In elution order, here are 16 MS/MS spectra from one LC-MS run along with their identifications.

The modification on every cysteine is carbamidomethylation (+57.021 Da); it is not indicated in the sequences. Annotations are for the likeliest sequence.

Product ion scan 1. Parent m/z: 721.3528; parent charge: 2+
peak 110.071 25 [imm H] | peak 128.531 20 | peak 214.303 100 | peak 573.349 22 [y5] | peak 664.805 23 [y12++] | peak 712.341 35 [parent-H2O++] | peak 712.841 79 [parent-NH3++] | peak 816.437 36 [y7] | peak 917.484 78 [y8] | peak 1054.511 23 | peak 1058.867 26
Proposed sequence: LGGCHTNEVNRGK
Match confidence: good
Other candidates: nothing close

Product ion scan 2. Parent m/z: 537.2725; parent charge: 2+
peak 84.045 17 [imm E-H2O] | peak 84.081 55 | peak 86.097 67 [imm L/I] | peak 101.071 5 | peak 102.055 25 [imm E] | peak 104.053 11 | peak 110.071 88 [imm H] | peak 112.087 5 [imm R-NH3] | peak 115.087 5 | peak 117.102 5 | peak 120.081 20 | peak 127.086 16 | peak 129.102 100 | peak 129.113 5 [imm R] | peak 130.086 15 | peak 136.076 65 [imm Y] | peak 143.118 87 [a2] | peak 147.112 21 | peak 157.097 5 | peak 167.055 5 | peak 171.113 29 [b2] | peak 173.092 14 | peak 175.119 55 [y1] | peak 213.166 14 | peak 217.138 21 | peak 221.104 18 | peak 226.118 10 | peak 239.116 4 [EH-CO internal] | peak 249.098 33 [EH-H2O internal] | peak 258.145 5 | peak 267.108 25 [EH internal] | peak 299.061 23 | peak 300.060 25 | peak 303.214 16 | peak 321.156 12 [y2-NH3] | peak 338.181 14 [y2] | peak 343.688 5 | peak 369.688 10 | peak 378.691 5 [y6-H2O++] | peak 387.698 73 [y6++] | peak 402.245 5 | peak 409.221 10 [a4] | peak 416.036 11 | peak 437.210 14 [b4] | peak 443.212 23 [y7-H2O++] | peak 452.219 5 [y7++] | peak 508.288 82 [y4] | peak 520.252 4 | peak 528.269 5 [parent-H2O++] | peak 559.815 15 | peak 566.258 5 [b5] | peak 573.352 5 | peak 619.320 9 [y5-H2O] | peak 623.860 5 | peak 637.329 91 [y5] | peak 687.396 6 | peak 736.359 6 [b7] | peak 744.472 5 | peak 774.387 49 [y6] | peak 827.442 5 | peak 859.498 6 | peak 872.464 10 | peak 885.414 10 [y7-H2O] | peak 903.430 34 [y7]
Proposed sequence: GLEHEGIYR
Match confidence: firm
Other candidates: nothing close

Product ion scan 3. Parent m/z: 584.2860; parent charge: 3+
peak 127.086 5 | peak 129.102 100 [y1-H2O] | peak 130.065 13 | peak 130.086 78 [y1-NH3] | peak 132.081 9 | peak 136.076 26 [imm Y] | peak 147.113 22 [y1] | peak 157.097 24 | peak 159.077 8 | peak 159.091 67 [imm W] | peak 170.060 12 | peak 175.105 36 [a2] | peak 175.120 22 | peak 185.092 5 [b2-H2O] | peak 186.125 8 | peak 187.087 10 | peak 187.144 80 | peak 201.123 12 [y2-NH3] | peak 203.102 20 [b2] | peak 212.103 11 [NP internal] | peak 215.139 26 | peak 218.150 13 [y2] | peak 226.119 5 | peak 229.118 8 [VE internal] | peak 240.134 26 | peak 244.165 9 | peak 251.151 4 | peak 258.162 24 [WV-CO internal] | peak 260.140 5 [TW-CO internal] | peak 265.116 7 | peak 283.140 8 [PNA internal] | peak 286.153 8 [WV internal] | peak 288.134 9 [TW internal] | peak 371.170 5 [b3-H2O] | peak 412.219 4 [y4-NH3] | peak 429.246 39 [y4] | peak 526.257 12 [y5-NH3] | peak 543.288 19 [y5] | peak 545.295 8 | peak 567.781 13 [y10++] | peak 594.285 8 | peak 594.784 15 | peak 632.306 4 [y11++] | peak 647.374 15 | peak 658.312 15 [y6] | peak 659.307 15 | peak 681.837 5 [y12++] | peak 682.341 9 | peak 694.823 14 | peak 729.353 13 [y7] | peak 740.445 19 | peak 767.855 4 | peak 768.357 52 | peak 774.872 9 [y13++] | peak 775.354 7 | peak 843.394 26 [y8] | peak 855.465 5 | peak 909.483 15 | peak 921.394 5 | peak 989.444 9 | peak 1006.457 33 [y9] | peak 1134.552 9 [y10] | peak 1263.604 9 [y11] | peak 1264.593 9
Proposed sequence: TTWVEKYNADNPNAK
Match confidence: firm
Other candidates: nothing close

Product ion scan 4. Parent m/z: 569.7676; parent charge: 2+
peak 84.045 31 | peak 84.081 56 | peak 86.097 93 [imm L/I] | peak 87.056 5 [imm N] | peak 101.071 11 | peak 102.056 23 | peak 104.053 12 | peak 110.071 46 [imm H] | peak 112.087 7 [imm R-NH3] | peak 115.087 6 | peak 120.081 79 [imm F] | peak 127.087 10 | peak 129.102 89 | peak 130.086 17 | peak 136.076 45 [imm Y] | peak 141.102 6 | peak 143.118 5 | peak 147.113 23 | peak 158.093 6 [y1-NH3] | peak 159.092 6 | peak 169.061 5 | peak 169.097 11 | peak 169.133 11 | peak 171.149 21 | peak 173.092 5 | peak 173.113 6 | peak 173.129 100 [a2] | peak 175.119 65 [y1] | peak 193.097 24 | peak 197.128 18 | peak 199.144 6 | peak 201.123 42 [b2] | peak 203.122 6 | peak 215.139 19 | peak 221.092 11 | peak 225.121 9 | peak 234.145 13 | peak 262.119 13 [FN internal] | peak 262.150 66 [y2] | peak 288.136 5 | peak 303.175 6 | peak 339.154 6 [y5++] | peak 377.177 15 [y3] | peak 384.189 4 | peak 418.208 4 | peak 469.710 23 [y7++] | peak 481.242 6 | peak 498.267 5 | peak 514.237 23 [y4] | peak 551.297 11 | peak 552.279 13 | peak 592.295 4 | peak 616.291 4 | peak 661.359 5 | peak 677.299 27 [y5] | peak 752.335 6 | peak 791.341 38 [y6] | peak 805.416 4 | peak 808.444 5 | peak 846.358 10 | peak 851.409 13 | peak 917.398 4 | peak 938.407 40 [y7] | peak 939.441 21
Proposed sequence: SLFNYHDSR
Match confidence: firm
Other candidates: nothing close

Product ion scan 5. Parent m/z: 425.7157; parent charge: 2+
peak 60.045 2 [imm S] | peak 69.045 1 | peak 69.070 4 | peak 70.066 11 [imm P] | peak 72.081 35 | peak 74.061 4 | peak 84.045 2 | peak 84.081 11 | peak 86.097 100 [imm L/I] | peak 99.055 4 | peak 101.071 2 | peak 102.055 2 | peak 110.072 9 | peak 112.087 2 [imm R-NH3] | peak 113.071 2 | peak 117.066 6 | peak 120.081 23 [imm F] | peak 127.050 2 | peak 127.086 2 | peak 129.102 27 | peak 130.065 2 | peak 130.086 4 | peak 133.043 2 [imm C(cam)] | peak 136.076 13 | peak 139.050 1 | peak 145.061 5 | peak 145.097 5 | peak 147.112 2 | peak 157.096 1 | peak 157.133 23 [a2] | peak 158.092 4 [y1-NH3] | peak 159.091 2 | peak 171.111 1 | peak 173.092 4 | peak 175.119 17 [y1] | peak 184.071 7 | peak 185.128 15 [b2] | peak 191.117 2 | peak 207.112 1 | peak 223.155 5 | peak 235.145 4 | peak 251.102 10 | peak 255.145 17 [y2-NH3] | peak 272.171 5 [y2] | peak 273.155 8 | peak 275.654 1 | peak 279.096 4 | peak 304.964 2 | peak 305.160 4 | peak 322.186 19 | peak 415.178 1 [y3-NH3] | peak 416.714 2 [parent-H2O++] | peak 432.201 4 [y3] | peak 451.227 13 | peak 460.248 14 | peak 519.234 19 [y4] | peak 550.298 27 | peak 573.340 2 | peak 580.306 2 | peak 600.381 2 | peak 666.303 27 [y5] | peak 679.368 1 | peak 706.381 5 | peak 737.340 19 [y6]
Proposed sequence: IAFSCPR
Match confidence: firm
Other candidates: nothing close

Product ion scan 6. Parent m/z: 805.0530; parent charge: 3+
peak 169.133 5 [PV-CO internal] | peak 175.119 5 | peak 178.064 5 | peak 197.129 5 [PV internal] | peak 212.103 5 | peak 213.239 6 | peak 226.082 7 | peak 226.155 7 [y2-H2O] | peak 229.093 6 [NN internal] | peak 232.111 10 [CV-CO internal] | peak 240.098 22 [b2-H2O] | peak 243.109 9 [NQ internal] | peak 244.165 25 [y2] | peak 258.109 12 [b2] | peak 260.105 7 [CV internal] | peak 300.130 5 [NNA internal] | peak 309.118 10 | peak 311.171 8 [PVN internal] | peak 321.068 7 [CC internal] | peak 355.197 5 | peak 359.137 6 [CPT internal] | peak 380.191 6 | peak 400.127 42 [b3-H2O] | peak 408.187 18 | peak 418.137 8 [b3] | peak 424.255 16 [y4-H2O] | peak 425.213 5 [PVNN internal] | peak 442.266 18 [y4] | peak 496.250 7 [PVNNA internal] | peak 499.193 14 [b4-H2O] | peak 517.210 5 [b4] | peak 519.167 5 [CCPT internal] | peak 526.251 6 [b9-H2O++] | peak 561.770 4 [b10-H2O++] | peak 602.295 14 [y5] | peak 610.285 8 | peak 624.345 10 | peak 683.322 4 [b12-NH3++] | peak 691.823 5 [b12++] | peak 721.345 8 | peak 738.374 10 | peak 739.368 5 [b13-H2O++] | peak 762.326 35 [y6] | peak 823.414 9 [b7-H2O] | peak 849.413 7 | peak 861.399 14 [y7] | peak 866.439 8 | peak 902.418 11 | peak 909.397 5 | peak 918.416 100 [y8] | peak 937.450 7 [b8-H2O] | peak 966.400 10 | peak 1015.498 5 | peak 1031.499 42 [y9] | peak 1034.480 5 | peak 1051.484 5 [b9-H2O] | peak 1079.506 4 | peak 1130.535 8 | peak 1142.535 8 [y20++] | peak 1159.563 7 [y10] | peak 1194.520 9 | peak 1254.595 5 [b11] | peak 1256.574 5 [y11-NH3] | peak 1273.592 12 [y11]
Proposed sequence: EQCVKPVNNANQLGVCCPTPK
Match confidence: firm
Other candidates: nothing close

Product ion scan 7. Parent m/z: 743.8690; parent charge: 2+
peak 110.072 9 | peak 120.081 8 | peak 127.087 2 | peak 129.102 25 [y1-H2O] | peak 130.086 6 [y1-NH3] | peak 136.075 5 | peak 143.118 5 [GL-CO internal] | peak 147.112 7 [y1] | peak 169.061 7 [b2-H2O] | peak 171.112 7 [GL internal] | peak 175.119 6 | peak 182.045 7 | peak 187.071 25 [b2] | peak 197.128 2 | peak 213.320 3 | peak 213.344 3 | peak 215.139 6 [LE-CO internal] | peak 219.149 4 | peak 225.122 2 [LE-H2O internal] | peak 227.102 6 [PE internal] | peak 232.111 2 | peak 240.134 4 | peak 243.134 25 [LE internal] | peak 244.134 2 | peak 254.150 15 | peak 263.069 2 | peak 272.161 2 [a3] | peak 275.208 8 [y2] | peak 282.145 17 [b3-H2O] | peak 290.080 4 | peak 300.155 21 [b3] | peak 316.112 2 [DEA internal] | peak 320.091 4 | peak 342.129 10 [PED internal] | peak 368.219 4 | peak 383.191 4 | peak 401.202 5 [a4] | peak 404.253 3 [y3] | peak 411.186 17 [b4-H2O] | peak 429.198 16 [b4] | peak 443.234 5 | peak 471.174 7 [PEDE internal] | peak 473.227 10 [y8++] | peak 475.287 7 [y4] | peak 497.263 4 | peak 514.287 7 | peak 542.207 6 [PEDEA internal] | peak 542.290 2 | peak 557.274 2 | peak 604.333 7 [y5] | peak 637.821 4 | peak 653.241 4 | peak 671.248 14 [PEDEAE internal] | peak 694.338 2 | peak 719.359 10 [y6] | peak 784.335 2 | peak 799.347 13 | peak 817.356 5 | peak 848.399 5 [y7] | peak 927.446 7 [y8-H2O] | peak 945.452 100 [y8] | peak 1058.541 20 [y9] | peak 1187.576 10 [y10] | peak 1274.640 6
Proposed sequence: EGLELPEDEAEKK
Match confidence: firm
Other candidates: nothing close

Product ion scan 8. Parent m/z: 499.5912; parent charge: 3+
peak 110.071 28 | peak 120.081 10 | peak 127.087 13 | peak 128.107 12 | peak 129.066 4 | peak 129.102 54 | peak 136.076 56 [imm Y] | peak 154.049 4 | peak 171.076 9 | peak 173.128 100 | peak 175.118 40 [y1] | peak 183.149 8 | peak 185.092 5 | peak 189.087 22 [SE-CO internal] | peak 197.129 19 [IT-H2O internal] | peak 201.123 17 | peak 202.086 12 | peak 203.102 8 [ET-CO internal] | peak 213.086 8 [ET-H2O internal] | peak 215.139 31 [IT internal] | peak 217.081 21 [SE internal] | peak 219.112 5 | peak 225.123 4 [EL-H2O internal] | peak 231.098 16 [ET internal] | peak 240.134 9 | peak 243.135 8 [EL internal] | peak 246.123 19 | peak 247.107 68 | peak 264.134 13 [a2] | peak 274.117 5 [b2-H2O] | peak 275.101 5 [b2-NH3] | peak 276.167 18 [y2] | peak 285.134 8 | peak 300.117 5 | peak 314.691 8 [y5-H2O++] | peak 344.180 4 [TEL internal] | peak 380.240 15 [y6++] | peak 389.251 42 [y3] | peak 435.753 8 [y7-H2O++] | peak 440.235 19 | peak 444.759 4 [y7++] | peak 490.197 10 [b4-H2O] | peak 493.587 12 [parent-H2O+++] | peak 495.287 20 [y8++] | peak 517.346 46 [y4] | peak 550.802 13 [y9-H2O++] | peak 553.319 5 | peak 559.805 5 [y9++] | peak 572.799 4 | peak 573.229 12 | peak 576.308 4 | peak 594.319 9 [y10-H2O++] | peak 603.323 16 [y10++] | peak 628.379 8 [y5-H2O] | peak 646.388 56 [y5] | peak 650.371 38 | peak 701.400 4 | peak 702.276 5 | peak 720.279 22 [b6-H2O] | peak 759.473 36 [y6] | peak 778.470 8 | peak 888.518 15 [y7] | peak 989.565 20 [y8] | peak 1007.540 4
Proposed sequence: QYSETELEKITR
Match confidence: firm
Other candidates: nothing close

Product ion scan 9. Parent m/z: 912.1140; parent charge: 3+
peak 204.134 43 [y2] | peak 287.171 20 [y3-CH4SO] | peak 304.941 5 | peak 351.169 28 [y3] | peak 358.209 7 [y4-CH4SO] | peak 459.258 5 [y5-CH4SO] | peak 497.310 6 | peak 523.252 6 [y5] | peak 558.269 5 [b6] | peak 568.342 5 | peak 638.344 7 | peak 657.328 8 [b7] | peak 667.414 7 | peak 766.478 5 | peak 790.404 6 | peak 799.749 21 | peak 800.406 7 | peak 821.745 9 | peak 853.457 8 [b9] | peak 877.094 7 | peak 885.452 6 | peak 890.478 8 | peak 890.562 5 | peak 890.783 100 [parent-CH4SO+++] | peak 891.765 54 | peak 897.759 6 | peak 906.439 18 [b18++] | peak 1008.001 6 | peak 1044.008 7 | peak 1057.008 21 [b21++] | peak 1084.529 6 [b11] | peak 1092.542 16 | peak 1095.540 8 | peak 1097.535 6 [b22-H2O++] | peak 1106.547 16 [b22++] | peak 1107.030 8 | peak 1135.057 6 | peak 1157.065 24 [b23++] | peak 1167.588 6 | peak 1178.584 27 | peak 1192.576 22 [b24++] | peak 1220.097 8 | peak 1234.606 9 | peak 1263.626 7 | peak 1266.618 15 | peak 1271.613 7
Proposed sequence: TGDAGRVPVCASCGGPIRGPFVTAM(+15.99)GK
Match confidence: good
Other candidates: nothing close

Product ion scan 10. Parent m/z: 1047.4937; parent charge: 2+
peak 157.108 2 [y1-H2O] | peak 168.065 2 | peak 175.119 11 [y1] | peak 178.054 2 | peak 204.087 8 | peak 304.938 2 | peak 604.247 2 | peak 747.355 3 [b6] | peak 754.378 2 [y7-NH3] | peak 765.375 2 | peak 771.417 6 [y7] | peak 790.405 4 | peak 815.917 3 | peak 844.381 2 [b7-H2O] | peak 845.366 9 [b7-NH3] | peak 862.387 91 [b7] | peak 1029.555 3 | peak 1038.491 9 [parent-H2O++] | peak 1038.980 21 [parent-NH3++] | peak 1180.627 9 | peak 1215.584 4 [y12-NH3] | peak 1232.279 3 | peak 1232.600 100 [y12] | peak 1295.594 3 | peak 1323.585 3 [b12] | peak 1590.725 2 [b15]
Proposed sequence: RSPFMQDPSGGYPGLNQSR
Match confidence: good
Other candidates: nothing close

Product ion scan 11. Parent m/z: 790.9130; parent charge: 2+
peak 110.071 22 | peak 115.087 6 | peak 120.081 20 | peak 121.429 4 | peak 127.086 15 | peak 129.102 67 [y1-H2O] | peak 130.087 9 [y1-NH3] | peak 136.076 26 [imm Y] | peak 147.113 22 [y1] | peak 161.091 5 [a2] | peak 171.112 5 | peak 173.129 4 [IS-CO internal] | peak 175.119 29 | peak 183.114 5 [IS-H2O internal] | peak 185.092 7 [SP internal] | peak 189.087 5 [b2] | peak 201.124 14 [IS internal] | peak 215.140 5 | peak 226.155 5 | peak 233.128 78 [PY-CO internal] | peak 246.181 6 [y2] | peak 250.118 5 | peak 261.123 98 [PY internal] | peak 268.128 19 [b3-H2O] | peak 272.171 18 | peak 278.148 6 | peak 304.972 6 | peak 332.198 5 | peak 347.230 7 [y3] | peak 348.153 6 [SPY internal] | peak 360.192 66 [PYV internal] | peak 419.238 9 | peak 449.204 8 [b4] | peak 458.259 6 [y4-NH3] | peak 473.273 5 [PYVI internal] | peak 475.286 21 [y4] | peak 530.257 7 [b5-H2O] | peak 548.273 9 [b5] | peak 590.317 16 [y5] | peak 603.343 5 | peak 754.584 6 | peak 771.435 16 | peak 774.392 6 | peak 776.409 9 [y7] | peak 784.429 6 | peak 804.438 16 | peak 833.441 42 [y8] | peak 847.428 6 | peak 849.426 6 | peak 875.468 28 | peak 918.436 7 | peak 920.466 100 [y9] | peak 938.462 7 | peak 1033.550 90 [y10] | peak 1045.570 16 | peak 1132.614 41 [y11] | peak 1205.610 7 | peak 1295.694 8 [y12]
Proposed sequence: TSPYVISGSVDQTVK
Match confidence: firm
Other candidates: nothing close

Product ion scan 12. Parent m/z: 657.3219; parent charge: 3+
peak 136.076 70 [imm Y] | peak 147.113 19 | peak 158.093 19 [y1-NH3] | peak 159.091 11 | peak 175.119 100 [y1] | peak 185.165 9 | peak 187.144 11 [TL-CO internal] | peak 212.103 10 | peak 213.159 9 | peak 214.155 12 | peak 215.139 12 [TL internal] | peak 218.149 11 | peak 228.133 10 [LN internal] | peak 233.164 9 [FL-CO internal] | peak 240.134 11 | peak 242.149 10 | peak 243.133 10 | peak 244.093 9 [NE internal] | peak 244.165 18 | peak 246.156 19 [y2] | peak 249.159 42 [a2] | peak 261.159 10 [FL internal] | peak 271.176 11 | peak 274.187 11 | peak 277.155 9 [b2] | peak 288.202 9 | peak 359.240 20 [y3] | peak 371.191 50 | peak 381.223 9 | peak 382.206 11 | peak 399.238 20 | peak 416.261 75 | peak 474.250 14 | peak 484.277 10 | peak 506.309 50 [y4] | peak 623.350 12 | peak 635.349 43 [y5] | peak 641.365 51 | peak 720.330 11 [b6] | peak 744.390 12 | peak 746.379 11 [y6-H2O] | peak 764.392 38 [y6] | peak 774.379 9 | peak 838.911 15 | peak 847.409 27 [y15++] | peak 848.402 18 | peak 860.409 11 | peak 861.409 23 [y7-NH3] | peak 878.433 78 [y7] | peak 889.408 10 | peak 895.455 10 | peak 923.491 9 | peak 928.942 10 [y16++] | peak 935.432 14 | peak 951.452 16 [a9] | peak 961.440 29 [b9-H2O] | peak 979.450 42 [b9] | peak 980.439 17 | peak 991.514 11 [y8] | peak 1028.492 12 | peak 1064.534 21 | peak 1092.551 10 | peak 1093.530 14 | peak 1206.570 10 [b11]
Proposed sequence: LYGDRDASTLNEEFLAR
Match confidence: good
Other candidates: nothing close

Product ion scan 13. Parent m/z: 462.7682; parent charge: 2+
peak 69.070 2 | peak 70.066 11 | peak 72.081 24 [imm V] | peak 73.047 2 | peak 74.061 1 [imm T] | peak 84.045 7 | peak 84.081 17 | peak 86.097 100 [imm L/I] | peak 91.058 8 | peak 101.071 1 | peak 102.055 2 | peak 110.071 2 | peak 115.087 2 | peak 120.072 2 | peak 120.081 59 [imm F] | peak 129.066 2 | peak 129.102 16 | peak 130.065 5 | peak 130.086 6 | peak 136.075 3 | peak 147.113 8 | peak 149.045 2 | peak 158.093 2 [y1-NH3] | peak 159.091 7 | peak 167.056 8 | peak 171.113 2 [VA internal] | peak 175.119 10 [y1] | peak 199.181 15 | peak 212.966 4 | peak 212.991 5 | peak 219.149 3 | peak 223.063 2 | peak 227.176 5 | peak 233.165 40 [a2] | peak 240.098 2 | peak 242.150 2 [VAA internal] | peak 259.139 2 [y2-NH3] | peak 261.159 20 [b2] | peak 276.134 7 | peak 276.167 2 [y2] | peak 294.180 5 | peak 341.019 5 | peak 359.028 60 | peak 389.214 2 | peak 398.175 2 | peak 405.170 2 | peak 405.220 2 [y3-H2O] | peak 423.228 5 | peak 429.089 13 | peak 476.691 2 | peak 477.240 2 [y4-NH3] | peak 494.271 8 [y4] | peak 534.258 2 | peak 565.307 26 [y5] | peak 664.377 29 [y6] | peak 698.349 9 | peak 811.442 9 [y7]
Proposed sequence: LFVAAFTR
Match confidence: firm
Other candidates: nothing close

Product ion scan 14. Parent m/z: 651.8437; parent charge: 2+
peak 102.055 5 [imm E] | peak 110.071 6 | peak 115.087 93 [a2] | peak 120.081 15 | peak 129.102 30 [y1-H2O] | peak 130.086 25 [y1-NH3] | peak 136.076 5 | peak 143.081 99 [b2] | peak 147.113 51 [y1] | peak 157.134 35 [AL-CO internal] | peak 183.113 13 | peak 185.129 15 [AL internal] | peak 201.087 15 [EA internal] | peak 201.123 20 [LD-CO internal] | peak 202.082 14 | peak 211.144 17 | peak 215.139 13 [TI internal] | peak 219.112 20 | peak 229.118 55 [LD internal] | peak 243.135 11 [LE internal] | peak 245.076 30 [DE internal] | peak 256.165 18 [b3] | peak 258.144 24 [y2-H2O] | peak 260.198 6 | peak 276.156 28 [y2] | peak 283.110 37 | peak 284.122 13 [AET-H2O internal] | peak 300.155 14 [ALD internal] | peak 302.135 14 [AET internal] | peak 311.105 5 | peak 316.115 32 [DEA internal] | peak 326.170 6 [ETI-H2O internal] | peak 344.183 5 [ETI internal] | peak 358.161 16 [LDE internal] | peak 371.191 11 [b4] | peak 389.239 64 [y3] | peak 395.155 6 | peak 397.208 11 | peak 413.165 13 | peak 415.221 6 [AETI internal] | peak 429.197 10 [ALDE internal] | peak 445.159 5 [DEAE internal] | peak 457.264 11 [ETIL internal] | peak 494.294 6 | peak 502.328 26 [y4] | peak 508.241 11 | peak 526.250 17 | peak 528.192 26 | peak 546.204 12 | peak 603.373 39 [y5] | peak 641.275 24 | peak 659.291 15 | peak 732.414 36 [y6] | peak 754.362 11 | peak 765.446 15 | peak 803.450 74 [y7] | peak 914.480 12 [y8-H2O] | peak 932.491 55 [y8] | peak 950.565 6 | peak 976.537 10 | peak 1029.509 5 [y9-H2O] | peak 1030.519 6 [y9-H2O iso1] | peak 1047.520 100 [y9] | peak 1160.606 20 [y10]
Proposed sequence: AALDEAETILEK
Match confidence: firm
Other candidates: nothing close

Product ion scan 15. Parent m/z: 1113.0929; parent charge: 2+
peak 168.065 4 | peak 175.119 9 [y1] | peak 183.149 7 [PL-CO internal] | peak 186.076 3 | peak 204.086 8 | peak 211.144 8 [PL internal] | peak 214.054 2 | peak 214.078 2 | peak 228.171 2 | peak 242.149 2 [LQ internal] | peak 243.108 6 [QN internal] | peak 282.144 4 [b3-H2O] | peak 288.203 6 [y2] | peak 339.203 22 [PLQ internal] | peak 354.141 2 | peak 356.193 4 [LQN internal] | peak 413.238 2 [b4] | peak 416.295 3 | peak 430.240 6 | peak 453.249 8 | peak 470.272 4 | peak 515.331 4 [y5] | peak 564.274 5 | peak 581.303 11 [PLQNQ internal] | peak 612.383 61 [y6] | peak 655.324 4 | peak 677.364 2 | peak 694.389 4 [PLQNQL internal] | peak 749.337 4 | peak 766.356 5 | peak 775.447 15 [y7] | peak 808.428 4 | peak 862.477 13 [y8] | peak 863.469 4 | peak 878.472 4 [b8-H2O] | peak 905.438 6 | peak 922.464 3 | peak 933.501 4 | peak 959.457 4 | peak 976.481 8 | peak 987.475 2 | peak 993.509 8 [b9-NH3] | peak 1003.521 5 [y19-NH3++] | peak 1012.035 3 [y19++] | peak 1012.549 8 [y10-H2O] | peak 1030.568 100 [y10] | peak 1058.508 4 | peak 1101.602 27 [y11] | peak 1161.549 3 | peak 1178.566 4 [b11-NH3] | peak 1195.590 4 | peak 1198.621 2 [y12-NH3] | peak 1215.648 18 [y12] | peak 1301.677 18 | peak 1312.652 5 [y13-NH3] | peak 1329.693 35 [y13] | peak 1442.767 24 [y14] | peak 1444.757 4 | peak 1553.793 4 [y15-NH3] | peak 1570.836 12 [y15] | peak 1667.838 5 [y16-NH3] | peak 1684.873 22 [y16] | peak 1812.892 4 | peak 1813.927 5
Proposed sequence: TTPLQNQLNNAPASYPGGLLR
Match confidence: firm
Other candidates: nothing close

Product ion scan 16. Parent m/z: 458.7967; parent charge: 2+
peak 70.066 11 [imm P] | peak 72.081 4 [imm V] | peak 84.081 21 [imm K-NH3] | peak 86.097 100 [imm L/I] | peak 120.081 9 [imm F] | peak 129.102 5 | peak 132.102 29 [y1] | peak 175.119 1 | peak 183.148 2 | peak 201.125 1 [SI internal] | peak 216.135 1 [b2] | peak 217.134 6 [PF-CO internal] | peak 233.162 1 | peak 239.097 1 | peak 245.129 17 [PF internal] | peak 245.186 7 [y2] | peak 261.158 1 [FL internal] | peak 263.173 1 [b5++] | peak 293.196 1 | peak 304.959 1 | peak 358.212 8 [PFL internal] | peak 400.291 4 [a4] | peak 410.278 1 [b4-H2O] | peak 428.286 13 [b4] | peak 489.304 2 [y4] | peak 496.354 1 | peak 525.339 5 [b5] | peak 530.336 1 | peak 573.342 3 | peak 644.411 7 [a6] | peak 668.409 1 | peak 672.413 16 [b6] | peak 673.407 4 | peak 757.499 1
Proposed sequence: KSIVPFLI
Match confidence: firm
Other candidates: nothing close

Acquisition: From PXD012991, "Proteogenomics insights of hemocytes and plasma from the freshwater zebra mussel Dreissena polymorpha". Source organism: Dreissena polymorpha. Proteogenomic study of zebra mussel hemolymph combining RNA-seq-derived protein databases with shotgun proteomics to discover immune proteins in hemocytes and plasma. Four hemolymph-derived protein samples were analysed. The protease here was trypsin. Note that the instrument was Q Exactive.